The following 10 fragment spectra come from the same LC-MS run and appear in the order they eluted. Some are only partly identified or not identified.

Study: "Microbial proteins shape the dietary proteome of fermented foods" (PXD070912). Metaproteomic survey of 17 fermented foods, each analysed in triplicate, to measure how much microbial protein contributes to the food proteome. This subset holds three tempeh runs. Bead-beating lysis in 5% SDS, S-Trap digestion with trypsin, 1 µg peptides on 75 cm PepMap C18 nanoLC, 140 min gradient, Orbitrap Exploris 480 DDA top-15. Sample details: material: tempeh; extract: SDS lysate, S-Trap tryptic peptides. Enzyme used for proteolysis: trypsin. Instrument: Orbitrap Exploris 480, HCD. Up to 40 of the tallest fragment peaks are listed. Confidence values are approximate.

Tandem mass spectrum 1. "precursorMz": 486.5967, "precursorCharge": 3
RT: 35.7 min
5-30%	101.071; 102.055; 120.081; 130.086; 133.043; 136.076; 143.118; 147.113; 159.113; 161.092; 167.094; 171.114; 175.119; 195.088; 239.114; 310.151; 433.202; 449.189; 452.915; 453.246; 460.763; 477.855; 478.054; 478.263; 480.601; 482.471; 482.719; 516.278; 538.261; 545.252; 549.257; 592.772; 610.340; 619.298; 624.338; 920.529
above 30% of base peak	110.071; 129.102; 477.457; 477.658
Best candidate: THAVEPAKSAFATK (prob. 90%)
Mods: none
Molecular formula: C65H104N18O20
Calculated monoisotopic mass: 1456.7674 Da
Error: +0.6 ppm
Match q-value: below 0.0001
Precursor neutral mass: 1456.768 Da
Fragment matches: 147.113 y1 +K | 624.338 y6 | 460.763 y9(2+) +PAK | 610.340 y12(2+) +AVE | 452.915 y13(3+) +H | 239.114 b2 +TH | 310.151 b3 +A | 538.261 b5 +VE | 129.102 y1-18 | 130.086 y1-17 | 516.278 y10-18(2+) | 102.055 immonium E | 110.071 immonium H | 120.081 immonium F | 453.246 y13(3+) M+1

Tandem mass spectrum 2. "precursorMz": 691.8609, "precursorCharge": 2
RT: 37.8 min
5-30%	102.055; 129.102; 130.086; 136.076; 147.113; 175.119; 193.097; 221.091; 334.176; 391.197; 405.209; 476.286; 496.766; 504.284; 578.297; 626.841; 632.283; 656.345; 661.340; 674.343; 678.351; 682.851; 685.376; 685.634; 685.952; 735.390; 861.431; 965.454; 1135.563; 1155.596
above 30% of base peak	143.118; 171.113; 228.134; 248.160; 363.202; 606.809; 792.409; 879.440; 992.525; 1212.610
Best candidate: AVGYLSGKTEETK (prob. 99%)
Mods: none
Molecular formula: C60H99N15O22
Calculated monoisotopic mass: 1381.7089 Da
Error: -1.2 ppm
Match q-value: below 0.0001
Precursor neutral mass: 1381.707 Da
Fragment matches: 147.113 y1 +K | 248.160 y2 +T | 735.390 y6 | 792.409 y7 +G | 879.440 y8 +S | 992.525 y9 +L | 496.766 y9(2+) | 1155.596 y10 +Y | 578.297 y10(2+) | 1212.610 y11 +G | 606.809 y11(2+) | 656.345 y12(2+) +V | 171.113 b2 +AV | 228.134 b3 +G | 391.197 b4 +Y | 504.284 b5 +L | 1135.563 b11 | 129.102 y1-18 | 130.086 y1-17 | 861.431 y8-18 | 143.118 a2 | 363.202 a4 | 476.286 a5 | 682.851 precursor-18(2+) | 193.097 int. GY-28 | 221.091 int. GY | 334.176 int. GYL | 102.055 immonium E | 136.076 immonium Y

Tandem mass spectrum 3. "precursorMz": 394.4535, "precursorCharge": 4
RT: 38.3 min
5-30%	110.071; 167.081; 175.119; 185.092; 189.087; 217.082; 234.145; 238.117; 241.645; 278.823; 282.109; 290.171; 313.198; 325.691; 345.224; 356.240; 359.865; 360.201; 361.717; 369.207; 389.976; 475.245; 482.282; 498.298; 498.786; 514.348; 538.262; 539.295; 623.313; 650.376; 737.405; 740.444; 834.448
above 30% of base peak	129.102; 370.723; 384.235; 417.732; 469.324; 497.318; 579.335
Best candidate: LSEGLGFKHDQESK (prob. 60%)
Precursor neutral mass: 1573.785 Da
Fragment matches: 234.145 y2 +SK | 538.262 y9(2+) | 623.313 y11(2+) +GL | 129.102 y1-18 | 110.071 immonium H
Likely also present: RGVAIKDPSAPHGLR (4+, m/z 394.23): 175.119 y1 | 313.198 b3 | 345.224 y3 | 384.235 b4 | 482.282 y4 | 497.318 b5 | 579.335 y5 | 650.376 y6 | 737.405 y7 | 740.444 b7

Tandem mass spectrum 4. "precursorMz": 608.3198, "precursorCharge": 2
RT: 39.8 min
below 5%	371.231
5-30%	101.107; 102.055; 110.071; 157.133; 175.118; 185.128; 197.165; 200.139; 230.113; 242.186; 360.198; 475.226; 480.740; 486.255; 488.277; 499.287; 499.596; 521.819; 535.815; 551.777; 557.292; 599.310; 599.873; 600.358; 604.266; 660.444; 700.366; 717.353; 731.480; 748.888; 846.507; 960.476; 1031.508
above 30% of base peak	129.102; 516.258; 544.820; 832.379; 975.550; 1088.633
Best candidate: LAAKDLEDANR (prob. 99%)
Mods: none
Molecular formula: C50H86N16O19
Calculated monoisotopic mass: 1214.6255 Da
Error: -0.4 ppm
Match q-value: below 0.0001
Precursor neutral mass: 1214.625 Da
Fragment matches: 175.118 y1 +R | 360.198 y3 +AN | 475.226 y4 +D | 604.266 y5 +E | 717.353 y6 +L | 832.379 y7 +D | 960.476 y8 +K | 480.740 y8(2+) | 1031.508 y9 +A | 516.258 y9(2+) | 551.777 y10(2+) +A | 185.128 b2 +LA | 499.287 b5 +AKD | 157.133 a2 | 599.310 precursor-18(2+) | 486.255 int. KDLE | 101.107 immonium K | 102.055 immonium E

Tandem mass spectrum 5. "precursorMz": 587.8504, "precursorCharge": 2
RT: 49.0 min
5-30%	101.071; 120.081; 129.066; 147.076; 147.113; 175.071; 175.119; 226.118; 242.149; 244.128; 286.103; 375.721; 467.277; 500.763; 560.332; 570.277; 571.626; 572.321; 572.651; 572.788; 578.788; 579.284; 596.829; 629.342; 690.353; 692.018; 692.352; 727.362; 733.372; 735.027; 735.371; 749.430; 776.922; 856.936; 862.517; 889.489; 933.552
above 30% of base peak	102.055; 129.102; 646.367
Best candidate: AGIALNKNFVK (prob. 99%)
Mods: none
Molecular formula: C54H91N15O14
Calculated monoisotopic mass: 1173.6870 Da
Error: -0.6 ppm
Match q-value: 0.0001
Precursor neutral mass: 1173.686 Da
Fragment matches: 147.113 y1 +K | 749.430 y6 | 862.517 y7 +L | 933.552 y8 +A | 467.277 y8(2+) | 129.066 b2 +AG | 242.149 b3 +I | 129.102 y1-18 | 101.071 a2 | 120.081 immonium F

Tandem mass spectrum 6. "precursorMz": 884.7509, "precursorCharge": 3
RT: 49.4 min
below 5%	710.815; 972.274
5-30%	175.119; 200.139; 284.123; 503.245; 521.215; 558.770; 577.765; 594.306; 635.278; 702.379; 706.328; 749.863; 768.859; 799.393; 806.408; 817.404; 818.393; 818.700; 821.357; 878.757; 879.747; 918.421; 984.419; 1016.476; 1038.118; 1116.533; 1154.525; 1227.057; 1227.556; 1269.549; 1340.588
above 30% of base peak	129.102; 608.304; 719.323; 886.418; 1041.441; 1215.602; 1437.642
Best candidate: AKTSDAKDPMAVPADLGYDENC[Carbamidomethyl]KR (prob. 99%)
Mods: carbamidomethylation on C22
Molecular formula: C110H178N32O40S2
Calculated monoisotopic mass: 2651.2320 Da
Error: -0.4 ppm
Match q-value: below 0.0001
Precursor neutral mass: 2651.231 Da
Fragment matches: 175.119 y1 +R | 706.328 y5 | 821.357 y6 +D | 984.419 y7 +Y | 1041.441 y8 +G | 1154.525 y9 +L | 577.765 y9(2+) | 1269.549 y10 +D | 635.278 y10(2+) | 1340.588 y11 +A | 1437.642 y12 +P | 719.323 y12(2+) | 768.859 y13(2+) +V | 918.421 y16(2+) +PMA | 1227.057 y22(2+) | 200.139 b2 +AK | 503.245 b5 +TSD | 702.379 b7 +AK | 817.404 b8 +D | 1116.533 b11 +PMA | 558.770 b11(2+) | 1215.602 b12 +V | 608.304 b12(2+) | 749.863 b15(2+) +PAD | 806.408 b16(2+) +L | 710.815 y12-17(2+) | 799.393 b8-18 | 284.123 int. PAD | 1227.556 y22(2+) M+1

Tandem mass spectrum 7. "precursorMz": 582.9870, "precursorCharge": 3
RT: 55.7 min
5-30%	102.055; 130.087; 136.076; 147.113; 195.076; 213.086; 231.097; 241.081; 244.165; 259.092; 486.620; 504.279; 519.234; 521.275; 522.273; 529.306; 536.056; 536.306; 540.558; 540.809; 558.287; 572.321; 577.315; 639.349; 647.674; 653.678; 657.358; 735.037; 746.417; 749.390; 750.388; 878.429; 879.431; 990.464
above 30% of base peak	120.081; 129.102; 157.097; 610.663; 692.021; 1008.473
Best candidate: FGNKLAQIENKLSER (prob. 60%)
Precursor neutral mass: 1745.939 Da
Fragment matches: 504.279 y4 | 746.417 y6 +NK | 558.287 b10(2+) | 577.315 precursor-17(3+) | 102.055 immonium E | 120.081 immonium F

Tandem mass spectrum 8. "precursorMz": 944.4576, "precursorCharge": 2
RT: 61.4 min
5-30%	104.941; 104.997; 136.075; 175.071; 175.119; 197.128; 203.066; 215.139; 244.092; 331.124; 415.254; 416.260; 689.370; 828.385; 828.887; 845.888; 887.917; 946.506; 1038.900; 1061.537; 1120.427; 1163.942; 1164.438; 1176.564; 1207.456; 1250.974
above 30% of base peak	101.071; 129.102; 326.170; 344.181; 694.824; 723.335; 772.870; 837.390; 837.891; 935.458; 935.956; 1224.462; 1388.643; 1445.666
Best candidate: LTEVGPDDDEKSWLQR (prob. 99%)
Mods: none
Molecular formula: C81H126N22O30
Calculated monoisotopic mass: 1886.9010 Da
Error: -0.2 ppm
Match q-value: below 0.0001
Precursor neutral mass: 1886.901 Da
Fragment matches: 175.119 y1 +R | 416.260 y3 +LQ | 689.370 y5 +SW | 946.506 y7 +EK | 1061.537 y8 +D | 1176.564 y9 +D | 1388.643 y11 +PD | 694.824 y11(2+) | 1445.666 y12 +G | 723.335 y12(2+) | 772.870 y13(2+) +V | 837.390 y14(2+) +E | 887.917 y15(2+) +T | 215.139 b2 +LT | 344.181 b3 +E | 828.385 y14-18(2+) | 197.128 b2-18 | 326.170 b3-18 | 935.458 precursor-18(2+) | 101.071 immonium Q | 828.887 y14-18(2+) M+1 | 837.891 y14(2+) M+1 | 935.956 precursor-18(2+) M+1

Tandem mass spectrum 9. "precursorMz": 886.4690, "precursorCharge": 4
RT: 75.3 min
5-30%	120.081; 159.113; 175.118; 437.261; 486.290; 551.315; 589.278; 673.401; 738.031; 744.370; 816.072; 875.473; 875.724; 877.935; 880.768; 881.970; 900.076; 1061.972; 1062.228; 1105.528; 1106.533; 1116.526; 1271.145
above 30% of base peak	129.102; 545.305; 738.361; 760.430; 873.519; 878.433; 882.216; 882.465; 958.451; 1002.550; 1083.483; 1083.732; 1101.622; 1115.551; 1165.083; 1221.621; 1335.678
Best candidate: VLFSREEGQQQGEQRLQESVIVEISKEQIR (prob. 90%)
Mods: none
Molecular formula: C151H252N46O52
Calculated monoisotopic mass: 3541.8489 Da
Error: -0.6 ppm
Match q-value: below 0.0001
Precursor neutral mass: 3541.847 Da
Fragment matches: 175.118 y1 +R | 545.305 y4 +EQI | 673.401 y5 +K | 760.430 y6 +S | 873.519 y7 +I | 437.261 y7(2+) | 1002.550 y8 +E | 1101.622 y9 +V | 551.315 y9(2+) | 1115.551 b19(2+) | 1165.083 b20(2+) +V | 1221.621 b21(2+) +I | 1271.145 b22(2+) +V | 1335.678 b23(2+) +E | 877.935 b15-18(2+) | 878.433 b15-17(2+) | 1106.533 b19-18(2+) | 881.970 precursor-18(4+) | 882.216 precursor-17(4+) | 120.081 immonium F | 882.465 precursor-17(4+) M+1

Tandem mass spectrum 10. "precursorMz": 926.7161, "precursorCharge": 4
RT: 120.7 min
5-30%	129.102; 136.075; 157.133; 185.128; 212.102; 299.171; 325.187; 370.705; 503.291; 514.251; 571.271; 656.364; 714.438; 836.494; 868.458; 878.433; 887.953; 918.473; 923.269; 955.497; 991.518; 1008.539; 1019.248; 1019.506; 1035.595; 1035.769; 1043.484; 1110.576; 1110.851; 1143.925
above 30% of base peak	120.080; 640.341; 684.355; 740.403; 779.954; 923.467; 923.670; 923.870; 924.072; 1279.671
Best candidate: AIEAEGIPFTYVSSNFFAGYFLPNLSQPGATAAPR (prob. 60%)
Precursor neutral mass: 3702.835 Da
Fragment matches: 740.403 y8 | 370.705 y8(2+) | 868.458 y9 +Q | 955.497 y10 +S | 1279.671 y13 +PNL | 640.341 y13(2+) | 185.128 b2 +AI | 514.251 b5 +EAE | 571.271 b6 +G | 684.355 b7 +I | 157.133 a2 | 656.364 a7 | 212.102 int. PN | 325.187 int. LPN | 120.080 immonium F | 136.075 immonium Y